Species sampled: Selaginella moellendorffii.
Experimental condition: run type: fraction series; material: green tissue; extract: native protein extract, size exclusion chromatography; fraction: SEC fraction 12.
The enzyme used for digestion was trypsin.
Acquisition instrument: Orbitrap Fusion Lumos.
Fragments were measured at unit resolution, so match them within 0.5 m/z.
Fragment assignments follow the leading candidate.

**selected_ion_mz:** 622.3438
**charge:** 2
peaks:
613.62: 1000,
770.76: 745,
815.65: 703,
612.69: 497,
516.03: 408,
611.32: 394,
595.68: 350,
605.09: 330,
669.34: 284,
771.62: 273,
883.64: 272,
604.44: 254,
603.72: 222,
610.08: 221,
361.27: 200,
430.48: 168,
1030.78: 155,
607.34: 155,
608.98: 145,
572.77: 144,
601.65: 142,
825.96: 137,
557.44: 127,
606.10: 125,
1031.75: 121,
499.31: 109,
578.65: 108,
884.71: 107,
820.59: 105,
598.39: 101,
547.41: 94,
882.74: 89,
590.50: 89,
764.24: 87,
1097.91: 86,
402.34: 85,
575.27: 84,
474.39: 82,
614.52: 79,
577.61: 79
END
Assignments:
613.62: prec-H2O^2
770.76: y8
612.69: y6
516.03: y10^2
669.34: y7
771.62: y8 M+1
883.64: y9
361.27: b3
1030.78: y10
557.44: b5-H2O
1031.75: y10 M+1
499.31: y5
884.71: y9 M+1
547.41: a5
882.74: b8
1097.91: b11
575.27: b5
474.39: b4
Assignment: VNFITGIHSAGK
P(correct): 99%
PTMs: none
Monoisotopic mass: 1242.6721 Da
Precursor mass error: +0.8 ppm
Backbone bonds with an ion: 8 of 11
Stretches of unproven order: V1-N2, S9-G11